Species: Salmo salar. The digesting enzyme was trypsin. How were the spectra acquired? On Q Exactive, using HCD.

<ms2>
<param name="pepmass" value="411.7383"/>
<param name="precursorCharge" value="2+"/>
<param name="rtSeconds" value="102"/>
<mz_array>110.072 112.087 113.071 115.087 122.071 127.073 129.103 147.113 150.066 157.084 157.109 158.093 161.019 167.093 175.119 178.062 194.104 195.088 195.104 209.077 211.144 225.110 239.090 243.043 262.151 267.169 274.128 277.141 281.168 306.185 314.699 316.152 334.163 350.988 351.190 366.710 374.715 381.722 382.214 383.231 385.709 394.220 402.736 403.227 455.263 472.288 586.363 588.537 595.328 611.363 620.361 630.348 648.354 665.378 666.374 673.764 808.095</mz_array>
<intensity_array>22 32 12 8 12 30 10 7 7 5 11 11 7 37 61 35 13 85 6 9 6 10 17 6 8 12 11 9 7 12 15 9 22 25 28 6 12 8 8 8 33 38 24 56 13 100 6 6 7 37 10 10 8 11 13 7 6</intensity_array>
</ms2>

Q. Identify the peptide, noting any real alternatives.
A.
1. GHRPLSR - 0.95

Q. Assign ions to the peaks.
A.
175.119: y1
262.151: y2
472.288: y4
314.699: y5++
383.231: y6++
195.088: b2
351.190: b3
281.168: b5++
648.354: b6
157.109: y1-H2O
158.093: y1-NH3
455.263: y4-NH3
611.363: y5-NH3
306.185: y5-NH3++
374.715: y6-NH3++
334.163: b3-NH3
630.348: b6-H2O
167.093: a2
620.361: a6
402.736: precursor-H2O++
403.227: precursor-NH3++
211.144: internal-PL
110.072: Imm-H
112.087: Imm-R-NH3